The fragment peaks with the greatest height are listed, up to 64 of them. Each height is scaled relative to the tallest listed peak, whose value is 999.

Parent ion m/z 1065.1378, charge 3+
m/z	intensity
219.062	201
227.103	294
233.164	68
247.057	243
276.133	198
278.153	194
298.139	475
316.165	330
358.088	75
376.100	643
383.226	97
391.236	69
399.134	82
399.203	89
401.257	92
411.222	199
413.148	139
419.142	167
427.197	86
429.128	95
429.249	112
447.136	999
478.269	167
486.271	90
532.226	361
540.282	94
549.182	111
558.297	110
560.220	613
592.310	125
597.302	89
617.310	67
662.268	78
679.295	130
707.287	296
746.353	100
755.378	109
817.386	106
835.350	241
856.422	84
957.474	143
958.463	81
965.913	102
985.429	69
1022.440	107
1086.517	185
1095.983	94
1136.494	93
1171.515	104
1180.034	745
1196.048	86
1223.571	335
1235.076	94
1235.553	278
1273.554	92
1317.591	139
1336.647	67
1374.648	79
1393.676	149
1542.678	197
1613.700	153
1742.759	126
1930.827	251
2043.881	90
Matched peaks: y2 (278.15), y3 (391.24), y4 (478.27), y5 (592.31), y6 (755.38), y7 (856.42), y8 (957.47), y9 (1086.52), y10 (1223.57), y11 (1336.65), y12 (1393.68), y13 (1542.68), y14 (1613.70), y15 (1742.76), y17 (1930.83), y17 2+ (965.91), y18 (2043.88), y18 2+ (1022.44), y19 2+ (1095.98), y21 2+ (1180.03), y23 2+ (1317.59), b2 (247.06), b3 (376.10), b4 (447.14), b5 (560.22), b6 (707.29), b7 (835.35), y21-NH3 2+ (1171.52), y22-NH3 2+ (1235.55), b3-H2O (358.09), b4-H2O (429.13), b9-H2O (985.43), a2 (219.06), a4 (419.14), a5 (532.23), a6 (679.30), internal PE (227.10), internal FQ (276.13), internal PEA (298.14), internal PAF (316.17), internal PEAL (411.22), internal PAFL (429.25), internal LFQP (486.27), internal PAFLGM (617.31)
Rank 1: C(mmts)PEALFQPAFLGMEAC(mmts)GIHETTYNSIMK
Reliability: very high
Other contenders: nothing close
Modifications: methylthio (MMTS) blocking on C1 and methylthio (MMTS) blocking on C16
Bonds covered: 23 of 27
Protein's organism: Diaphorina citri
Observed mass: 3192.392 Da
Order not fixed by the main ion series: C1-P2, P8-A9, G12-M13, M27-K28

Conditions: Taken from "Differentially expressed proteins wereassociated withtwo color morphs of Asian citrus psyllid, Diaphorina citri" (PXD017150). Material from Diaphorina citri was analysed. The study compares protein profiles of blue and non-blue (gray and yellow) color morphs of the Asian citrus psyllid, which differ in flight capacity and in how efficiently they transmit the Huanglongbing-associated bacterium. It also asks how infection with that bacterium changes the abundance of immunity-related proteins in each morph. The proteins were cleaved with trypsin. Measured on Q Exactive.